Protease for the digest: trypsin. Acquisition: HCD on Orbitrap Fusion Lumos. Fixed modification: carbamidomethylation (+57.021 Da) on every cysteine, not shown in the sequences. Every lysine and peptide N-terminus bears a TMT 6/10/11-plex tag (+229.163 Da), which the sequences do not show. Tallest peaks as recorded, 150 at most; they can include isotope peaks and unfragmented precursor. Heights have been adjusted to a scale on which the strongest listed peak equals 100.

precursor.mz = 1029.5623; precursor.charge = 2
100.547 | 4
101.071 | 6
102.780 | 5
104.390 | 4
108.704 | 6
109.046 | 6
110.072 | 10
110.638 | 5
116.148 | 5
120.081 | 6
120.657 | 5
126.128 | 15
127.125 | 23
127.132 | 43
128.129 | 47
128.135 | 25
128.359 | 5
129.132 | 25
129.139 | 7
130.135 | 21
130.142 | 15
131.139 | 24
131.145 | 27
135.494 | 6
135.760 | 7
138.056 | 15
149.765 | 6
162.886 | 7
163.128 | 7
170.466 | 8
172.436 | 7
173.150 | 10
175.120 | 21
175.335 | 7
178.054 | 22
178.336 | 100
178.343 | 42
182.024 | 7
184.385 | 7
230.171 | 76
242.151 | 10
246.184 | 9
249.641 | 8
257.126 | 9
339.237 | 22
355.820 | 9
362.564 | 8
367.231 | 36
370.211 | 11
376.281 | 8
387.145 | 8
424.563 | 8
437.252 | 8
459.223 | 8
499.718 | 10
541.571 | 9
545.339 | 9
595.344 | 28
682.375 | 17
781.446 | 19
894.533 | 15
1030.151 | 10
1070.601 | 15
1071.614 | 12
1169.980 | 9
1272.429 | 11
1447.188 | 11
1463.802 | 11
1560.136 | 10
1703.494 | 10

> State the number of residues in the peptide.
Number of residues: 15.

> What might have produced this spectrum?
HLDSVLQQLQTEVYR
Assignment confidence: very strong

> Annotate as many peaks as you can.
y1 175.12; y3 437.25; y12 1463.80; b1 367.23; b3 595.34; b4 682.38; b5 781.45; b6 894.53; a1 339.24; internal LQQ 370.21; Q immonium 101.07; H immonium 110.07; tag ion 230.17; tag reporter 126.13; tag reporter 127.13; tag reporter 127.13; tag reporter 128.13; tag reporter 128.14; tag reporter 129.13; tag reporter 129.14; tag reporter 130.14; tag reporter 130.14; tag reporter 131.14; tag reporter 131.15

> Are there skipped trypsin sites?
No missed sites.